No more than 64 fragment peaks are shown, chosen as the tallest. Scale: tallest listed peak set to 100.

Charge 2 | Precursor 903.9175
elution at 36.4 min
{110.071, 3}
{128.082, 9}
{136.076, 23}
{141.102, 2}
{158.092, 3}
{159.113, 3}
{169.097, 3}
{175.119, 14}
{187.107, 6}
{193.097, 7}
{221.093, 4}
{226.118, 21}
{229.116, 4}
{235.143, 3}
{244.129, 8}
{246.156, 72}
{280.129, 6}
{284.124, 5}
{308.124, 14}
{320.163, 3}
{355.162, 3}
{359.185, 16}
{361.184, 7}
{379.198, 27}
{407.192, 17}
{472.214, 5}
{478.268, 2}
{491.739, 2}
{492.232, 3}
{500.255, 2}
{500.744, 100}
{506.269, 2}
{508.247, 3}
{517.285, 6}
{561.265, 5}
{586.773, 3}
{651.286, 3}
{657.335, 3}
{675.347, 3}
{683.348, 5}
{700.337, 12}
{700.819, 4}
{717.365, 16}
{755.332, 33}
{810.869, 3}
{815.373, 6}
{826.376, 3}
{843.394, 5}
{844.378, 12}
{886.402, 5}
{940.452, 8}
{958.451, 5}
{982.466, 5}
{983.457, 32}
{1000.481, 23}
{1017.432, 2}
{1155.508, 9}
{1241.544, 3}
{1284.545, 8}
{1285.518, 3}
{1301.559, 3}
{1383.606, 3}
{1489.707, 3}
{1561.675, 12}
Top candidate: VSGYVEGDPADAERDAR [confident, 99%]
Modifications: none | Chemical formula: C74H115N23O30 | Calculated mass: 1805.8180 Da | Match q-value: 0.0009 | Neutral mass: 1805.820 Da | Residues whose order the peaks leave open: V1-S2, G7-D8, P9-D11, A12-E13
Marked peaks:
ion	m/z
imm. Y	136.08
y1-NH3	158.09
a2	159.11
b2-H2O	169.10
y1	175.12
b2	187.11
int(GY-CO)	193.10
int(GY)	221.09
b3-H2O	226.12
int(VE)	229.12
b3	244.13
y2	246.16
int(DPA)	284.12
int(SGY)	308.12
int(GYV)	320.16
int(PADA)	355.16
y3	361.18
a4	379.20
b4	407.19
int(DAER)	472.21
y9-H2O^2	491.74
y9-NH3^2	492.23
y4-NH3	500.26
y9^2	500.74
y4	517.29
y11^2	586.77
y12^2	651.29
y6-NH3	700.34
y13^2	700.82
y6	717.37
y15^2	810.87
y7-NH3	815.37
b9-H2O	886.40
y9-H2O	982.47
y9-NH3	983.46
y9	1000.48
y11-NH3	1155.51
y12-NH3	1284.55
y12	1301.56
y13-NH3	1383.61
b15	1561.68

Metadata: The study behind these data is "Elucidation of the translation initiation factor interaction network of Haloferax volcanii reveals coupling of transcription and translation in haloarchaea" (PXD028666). Sample: Haloferax volcanii. Experimental condition: material: cytoplasmic extract, nickel affinity eluate; extract: His6-tag co-affinity isolation, tryptic digest. The proteins were cleaved with trypsin. Mass spectrometer LTQ Orbitrap Velos, fragmentation HCD.